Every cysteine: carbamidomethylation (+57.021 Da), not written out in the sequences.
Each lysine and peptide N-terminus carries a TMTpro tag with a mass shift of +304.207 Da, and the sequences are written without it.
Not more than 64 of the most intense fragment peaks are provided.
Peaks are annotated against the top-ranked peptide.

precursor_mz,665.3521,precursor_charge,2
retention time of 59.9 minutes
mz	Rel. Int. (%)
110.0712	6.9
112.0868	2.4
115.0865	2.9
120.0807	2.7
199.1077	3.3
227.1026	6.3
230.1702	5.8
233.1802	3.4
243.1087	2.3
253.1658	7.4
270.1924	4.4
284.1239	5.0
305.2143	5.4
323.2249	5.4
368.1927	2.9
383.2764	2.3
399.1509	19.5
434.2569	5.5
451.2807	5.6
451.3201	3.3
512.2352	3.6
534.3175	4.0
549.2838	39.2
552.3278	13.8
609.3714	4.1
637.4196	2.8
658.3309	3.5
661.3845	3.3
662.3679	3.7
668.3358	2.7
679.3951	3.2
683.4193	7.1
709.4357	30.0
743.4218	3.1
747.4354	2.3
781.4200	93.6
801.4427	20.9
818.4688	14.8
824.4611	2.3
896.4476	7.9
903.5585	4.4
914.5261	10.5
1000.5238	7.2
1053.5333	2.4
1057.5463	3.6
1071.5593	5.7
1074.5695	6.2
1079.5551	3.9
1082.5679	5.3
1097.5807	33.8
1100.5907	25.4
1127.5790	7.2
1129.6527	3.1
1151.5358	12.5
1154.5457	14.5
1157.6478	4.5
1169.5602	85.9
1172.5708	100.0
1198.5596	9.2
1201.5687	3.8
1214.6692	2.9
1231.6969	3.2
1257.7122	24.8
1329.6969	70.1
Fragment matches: 668.3358 y4, 781.4200 y5 +L, 896.4476 y6 +D, 434.2569 b1 +E, 549.2838 b2 +D, 662.3679 b3 +L, 1329.6969 parent, 112.0868 imm R-NH3, 305.2143 tag ion
Call: EDLT(ph)RRR (confidence 70%)

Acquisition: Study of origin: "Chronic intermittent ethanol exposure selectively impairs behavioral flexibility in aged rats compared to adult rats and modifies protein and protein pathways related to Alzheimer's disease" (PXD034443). Organism: Rattus norvegicus. The sample: material: hippocampus; time: aged (70 weeks old at start); tmt mix: ethanol gavage and water gavage rats; fraction: 20. Digestion: trypsin. The spectra were recorded on Q Exactive HF.